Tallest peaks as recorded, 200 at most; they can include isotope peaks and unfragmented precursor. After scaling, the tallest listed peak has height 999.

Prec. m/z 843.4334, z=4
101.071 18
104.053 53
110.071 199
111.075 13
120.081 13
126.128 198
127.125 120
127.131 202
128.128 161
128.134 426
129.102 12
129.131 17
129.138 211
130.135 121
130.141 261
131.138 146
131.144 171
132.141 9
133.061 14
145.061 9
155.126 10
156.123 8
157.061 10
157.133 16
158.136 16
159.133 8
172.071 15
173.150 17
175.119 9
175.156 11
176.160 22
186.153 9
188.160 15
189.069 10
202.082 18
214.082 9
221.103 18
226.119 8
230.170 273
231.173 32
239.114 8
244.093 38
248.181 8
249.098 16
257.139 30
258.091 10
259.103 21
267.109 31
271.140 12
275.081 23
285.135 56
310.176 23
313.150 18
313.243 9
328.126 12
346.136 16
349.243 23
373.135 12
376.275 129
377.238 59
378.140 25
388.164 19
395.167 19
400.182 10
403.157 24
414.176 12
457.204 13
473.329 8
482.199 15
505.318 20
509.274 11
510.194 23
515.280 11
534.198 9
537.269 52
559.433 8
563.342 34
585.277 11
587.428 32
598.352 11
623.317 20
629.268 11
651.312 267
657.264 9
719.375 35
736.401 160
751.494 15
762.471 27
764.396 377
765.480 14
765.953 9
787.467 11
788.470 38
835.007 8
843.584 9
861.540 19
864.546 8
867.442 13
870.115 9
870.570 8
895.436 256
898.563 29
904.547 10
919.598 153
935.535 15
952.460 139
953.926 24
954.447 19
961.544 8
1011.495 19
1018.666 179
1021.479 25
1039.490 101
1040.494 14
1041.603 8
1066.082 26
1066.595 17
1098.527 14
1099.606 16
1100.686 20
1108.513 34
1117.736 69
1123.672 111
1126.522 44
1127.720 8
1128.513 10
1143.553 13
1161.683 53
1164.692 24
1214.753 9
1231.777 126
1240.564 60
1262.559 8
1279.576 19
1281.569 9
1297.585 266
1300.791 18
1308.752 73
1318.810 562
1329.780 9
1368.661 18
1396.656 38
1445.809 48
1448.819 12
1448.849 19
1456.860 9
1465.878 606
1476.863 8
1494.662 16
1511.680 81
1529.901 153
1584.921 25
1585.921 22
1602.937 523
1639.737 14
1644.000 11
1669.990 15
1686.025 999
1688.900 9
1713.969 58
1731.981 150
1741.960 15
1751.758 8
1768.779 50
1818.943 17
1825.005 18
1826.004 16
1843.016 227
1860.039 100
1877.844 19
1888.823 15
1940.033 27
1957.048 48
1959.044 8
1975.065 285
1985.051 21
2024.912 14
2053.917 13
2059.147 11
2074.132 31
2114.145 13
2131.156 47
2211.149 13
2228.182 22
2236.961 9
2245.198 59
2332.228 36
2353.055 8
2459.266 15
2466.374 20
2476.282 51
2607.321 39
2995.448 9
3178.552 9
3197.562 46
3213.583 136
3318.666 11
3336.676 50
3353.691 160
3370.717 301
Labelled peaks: 376.275 = y1, 505.318 = y2, 919.598 = y4, 1018.666 = y5, 1117.736 = y6, 1231.777 = y7, 1318.810 = y8, 1465.878 = y9, 1602.937 = y10, 1731.981 = y11, 1860.039 = y12, 1975.065 = y13, 2074.132 = y14, 2131.156 = y15, 1066.082 = y15++, 2245.198 = y16, 2332.228 = y17, 2476.282 = y19, 2607.321 = y20, 377.238 = b1, 537.269 = b2, 651.312 = b3, 764.396 = b4, 895.436 = b5, 952.460 = b6, 1039.490 = b7, 1126.522 = b8, 1240.564 = b9, 1297.585 = b10, 1396.656 = b11, 1511.680 = b12, 1639.737 = b13, 1768.779 = b14, 2353.055 = b19, 2995.448 = b23, 1214.753 = y7-NH3, 1300.791 = y8-H2O, 1448.849 = y9-NH3, 1584.921 = y10-H2O, 1713.969 = y11-H2O, 1843.016 = y12-NH3, 1957.048 = y13-H2O, 2114.145 = y15-NH3, 2228.182 = y16-NH3, 2459.266 = y19-NH3, 1021.479 = b7-H2O, 1108.513 = b8-H2O, 1279.576 = b10-H2O, 1494.662 = b12-NH3, 1751.758 = b14-NH3, 1888.823 = b15-NH3, 2236.961 = b18-NH3, 349.243 = a1, 509.274 = a2, 623.317 = a3, 736.401 = a4, 867.442 = a5, 1011.495 = a7, 1098.527 = a8, 1368.661 = a11, 3370.717 = parent, 145.061 = int. GS, 172.071 = int. NG, 189.069 = int. MG, 202.082 = int. SN, 239.114 = int. EH-CO, 244.093 = int. DQ, 249.098 = int. EH-H2O, 257.139 = int. HF-CO, 259.103 = int. SNG, 267.109 = int. EH, 271.140 = int. NGV, 275.081 = int. C(cam)N, 285.135 = int. HF, 346.136 = int. GSSN, 373.135 = int. DQE, 388.164 = int. C(cam)NI, 395.167 = int. QEH, 400.182 = int. GVDQ, 414.176 = int. EHF, 510.194 = int. DQEH, 101.071 = immonium Q, 104.053 = immonium M, 110.071 = immonium H, 120.081 = immonium F, 230.170 = intact tag, 126.128 = reporter, 127.125 = reporter, 127.131 = reporter, 128.128 = reporter, 128.134 = reporter, 129.131 = reporter, 129.138 = reporter, 130.135 = reporter, 130.141 = reporter, 131.138 = reporter, 131.144 = reporter, 111.075 = immonium H 13C, 132.141 = reporter 13C, 231.173 = intact tag 13C, 1040.494 = b7 13C, 1585.921 = y10-H2O 13C
Leading candidate: (tmt)-FC(cam)NIMGSSNGVDQEHFSNVVK(tmt)GEK(tmt)
P(correct): 99%
Modified residues: a TMT 6/10/11-plex tag on the N-terminus, carbamidomethylation on C2, a TMT 6/10/11-plex tag on K21 and a TMT 6/10/11-plex tag on K24 | Elemental formula: C137[13C]12H235N36[15N]3O45S2 | Monoisotopic mass: 3369.7054 Da | Precursor error: -0.3 ppm | Matched intensity: 75% | Cleavages seen: 22 of 23 | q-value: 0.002 | Source protein: Tropomodulin-3 (TMOD3, Q9NYL9) | Location: 149-172 | Organism: Homo sapiens | Neutral mass: 3369.704 Da

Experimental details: The origin of the sample is Homo sapiens. Conditions of this sample: material: esophageal biopsy; multiplexed: Barrett's esophagus, paired adjacent normal and non-Barrett's control biopsies. Cleaved with trypsin. Instrument of acquisition: Q Exactive HF-X. Where isotope peaks gave a fragment's charge, it was converted to its singly charged m/z.